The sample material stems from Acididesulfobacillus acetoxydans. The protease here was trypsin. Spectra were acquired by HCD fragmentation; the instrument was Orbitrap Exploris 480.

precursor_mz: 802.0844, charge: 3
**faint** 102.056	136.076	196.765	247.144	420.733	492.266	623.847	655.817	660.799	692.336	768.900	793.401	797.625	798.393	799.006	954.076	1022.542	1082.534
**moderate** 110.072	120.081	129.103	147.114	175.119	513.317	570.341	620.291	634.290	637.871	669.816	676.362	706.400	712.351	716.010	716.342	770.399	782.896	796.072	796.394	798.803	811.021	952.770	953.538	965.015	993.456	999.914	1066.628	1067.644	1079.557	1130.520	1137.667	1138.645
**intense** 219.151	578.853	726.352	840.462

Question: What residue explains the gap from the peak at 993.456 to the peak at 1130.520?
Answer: Difference 137.064, in line with histidine (H) (residue mass 137.059).

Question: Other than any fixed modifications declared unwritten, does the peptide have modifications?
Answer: Negative.

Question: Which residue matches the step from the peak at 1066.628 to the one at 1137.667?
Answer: The difference is 71.039, which corresponds to alanine (A), residue mass 71.037.

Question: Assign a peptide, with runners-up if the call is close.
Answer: FVDDSKVSDHHALIPTEQPLR
Assignment confidence: firm, 99%

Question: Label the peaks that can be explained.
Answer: 102.056 = immonium E, 110.072 = immonium H, 120.081 = immonium F, 175.119 = y1, 219.151 = a2, 247.144 = b2, 420.733 = y7^2+, 513.317 = y4, 634.290 = b11^2+, 637.871 = y11^2+, 660.799 = b12-18^2+, 669.816 = b12^2+, 692.336 = b6, 706.400 = y12^2+, 726.352 = b13^2+, 782.896 = b14^2+, 796.072 = parent-18^3+, 840.462 = y7, 953.538 = y8, 993.456 = b9, 1066.628 = y9, 1079.557 = y19^2+, 1130.520 = b10, 1137.667 = y10

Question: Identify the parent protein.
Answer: DNA topoisomerase 3 (topB, A0A8S0VX17), residues 353 to 373.

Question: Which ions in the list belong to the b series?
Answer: b2, b6, b9, b10, b11, b12, b13 and b14.